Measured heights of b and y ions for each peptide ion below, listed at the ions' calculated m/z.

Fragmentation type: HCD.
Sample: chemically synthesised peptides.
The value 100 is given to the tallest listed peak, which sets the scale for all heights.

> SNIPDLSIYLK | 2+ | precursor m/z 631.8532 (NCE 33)
147.113: 12 [y1]
202.082: 100 [b2]
260.197: 5 [y2]
315.166: 6 [b3]
423.260: 10 [y3]
474.774: 11 [y8²⁺]
536.344: 3 [y4]
623.376: 5 [y5]
736.460: 9 [y6]
851.487: 9 [y7]
948.540: 67 [y8]
1061.624: 2 [y9]

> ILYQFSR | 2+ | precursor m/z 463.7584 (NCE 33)
175.119: 9 [y1]
227.175: 12 [b2]
262.151: 4 [y2]
350.674: 1 [y5²⁺]
390.239: 1 [b3]
409.219: 17 [y3]
537.278: 23 [y4]
700.341: 100 [y5]
813.425: 35 [y6]

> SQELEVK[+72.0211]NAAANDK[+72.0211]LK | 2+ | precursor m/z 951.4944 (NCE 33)
147.113: 9 [y1]
216.098: 85 [b2]
260.197: 11 [y2]
345.140: 97 [b3]
458.225: 28 [b4]
460.313: 23 [y3]
575.340: 18 [y4]
587.267: 21 [b5]
686.336: 8 [b6]
689.383: 36 [y5]
760.420: 51 [y6]
831.457: 59 [y7]
902.494: 50 [y8]
1000.495: 5 [b8]
1016.537: 100 [y9]
1071.532: 4 [b9]
1216.653: 98 [y10]
1315.722: 60 [y11]
1444.764: 36 [y12]
1557.848: 11 [y13]
1686.891: 9 [y14]

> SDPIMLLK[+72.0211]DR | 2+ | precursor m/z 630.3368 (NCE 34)
175.119: 13 [y1]
203.066: 4 [b2]
290.146: 5 [y2]
300.119: 15 [b3]
413.203: 5 [b4]
424.239: 1 [y6²⁺]
490.262: 16 [y3]
529.307: 8 [y8²⁺]
544.244: 3 [b5]
603.346: 30 [y4]
657.328: 2 [b6]
716.430: 39 [y5]
847.471: 100 [y6]
960.555: 22 [y7]
970.528: 1 [b8]
1057.607: 15 [y8]

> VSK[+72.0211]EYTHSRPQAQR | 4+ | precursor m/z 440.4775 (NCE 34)
175.119: 14 [y1]
187.108: 2 [b2]
303.178: 2 [y2]
327.178: 5 [y8³⁺]
360.860: 1 [y9³⁺]
374.215: 3 [y3]
378.217: 3 [y6²⁺]
415.215: 5 [y10³⁺]
421.733: 19 [y7²⁺]
458.229: 3 [y11³⁺]
490.263: 26 [y8²⁺]
524.934: 10 [y12³⁺]
540.786: 28 [y9²⁺]
553.945: 4 [y13³⁺]
599.326: 17 [y5]
622.318: 64 [y10²⁺]
679.330: 5 [b5]
686.839: 100 [y11²⁺]
786.898: 6 [y12²⁺]